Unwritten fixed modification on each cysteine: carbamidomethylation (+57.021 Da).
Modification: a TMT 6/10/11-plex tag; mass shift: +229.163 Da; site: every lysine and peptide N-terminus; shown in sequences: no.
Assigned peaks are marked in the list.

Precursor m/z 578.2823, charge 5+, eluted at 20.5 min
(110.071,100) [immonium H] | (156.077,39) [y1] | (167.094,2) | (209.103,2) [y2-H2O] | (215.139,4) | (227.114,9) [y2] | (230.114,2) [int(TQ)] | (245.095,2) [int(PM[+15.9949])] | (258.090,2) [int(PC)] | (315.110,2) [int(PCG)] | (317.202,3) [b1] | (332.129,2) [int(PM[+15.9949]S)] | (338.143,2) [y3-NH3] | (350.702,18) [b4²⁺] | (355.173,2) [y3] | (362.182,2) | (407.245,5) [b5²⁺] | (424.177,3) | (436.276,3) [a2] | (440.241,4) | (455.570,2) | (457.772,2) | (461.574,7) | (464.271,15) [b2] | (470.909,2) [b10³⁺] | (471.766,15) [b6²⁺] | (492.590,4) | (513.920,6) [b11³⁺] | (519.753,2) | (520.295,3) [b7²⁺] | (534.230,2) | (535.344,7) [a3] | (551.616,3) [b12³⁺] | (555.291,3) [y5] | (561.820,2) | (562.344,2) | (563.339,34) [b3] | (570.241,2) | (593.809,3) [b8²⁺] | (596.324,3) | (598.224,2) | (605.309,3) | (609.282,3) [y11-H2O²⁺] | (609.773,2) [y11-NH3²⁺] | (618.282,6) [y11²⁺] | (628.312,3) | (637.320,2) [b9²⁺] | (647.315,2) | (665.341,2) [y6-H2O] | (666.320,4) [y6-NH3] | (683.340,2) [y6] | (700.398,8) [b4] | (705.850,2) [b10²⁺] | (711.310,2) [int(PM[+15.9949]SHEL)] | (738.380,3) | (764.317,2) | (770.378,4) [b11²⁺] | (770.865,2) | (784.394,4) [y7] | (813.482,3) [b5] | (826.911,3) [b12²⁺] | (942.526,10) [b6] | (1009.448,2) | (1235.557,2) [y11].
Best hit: SFVHLEPM[+15.9949]SHELPCGHTQTVQAH
P(correct): 0.90
Not ruled out: SFVHLEP[+15.9949]MSHELPCGHTQTVQAH (0.05)
Mass error: +0.2 ppm; Share of listed intensity explained: 85%; Bond coverage: 18 of 22; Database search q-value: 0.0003; Measured neutral mass: 2886.375 Da; Peptide ends: one end was not made by the enzyme; Order not shown by the fragments: P13-H16, T19-V20

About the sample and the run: The sample under study is from Homo sapiens. Experimental condition: material: vitreous humor. Protease used: trypsin. Acquisition: HCD on Orbitrap Exploris 480.